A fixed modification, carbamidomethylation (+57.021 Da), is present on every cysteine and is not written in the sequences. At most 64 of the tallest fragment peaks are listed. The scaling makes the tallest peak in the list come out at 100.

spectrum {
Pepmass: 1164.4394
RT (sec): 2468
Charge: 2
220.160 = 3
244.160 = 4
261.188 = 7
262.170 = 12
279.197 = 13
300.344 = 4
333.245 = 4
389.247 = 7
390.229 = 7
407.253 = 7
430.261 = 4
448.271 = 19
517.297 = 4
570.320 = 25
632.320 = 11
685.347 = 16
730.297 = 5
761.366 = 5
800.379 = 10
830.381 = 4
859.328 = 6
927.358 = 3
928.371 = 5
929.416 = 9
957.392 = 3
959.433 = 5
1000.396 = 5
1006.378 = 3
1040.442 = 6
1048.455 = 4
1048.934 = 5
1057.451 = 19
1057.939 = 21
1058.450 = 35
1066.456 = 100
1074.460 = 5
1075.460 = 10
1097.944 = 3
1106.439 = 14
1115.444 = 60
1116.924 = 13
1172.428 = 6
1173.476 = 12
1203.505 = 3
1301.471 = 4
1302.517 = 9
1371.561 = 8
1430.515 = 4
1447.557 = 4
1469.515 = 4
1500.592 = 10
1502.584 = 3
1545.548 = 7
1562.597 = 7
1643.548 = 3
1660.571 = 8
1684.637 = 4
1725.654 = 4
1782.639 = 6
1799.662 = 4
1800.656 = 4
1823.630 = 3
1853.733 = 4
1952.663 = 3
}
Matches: {"K[Label:2H(4)]SLDS[Phospho]DES[Phospho]EDEEDDYQQK[Label:2H(4)]": "confident, 99%"}
Formula: C86H124[2H]8N22O49P2 | Theoretical neutral mass: 2326.8491 Da | Mass error: +6.5 ppm | Bonds covered: 14 of 17 | Species: Homo sapiens | Stretches of unproven order: K1-S2, S5-D6, Q17-K18
Peak annotations: y2 at 279.197; y3 at 407.253; y4 at 570.320; y5 at 685.347; y6 at 800.379; y7 at 929.416; y8 at 1058.450; y9 at 1173.476; y10 at 1302.517; y11 at 1469.515; b2 at 220.160; b3 at 333.245; b4 at 448.271; b6 at 730.297; b7 at 859.328; b13 at 1643.548; y2-18 at 261.188; y2-17 at 262.170; y3-18 at 389.247; y3-17 at 390.229; y8-18 at 1040.442; y11-98 at 1371.561; y12-98 at 1500.592; y14-98 at 1782.639; b4-18 at 430.261; b5-98 at 517.297; b6-98 at 632.320; b7-98 at 761.366; b8-98 at 928.371; b10-98 at 1172.428; b11-98 at 1301.471; b12-98 at 1430.515; b13-98 at 1545.548; b14-98 at 1660.571; b15-98 at 1823.630; precursor-98^2+ at 1115.444

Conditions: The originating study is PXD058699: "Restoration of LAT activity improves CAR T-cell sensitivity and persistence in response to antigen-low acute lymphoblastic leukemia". The sample was sourced from Homo sapiens. The sample: strain: Jurkat (CD22BBz CAR clone) co-incubated with NALM6; material: cells; time: 15 min co-incubation; extract: phosphopeptides (TiO2 and Fe-NTA enrichment); fraction: high pH fraction 11. The sample was digested using trypsin. Mass spectrometer: Q Exactive HF-X. Fragmentation method: HCD.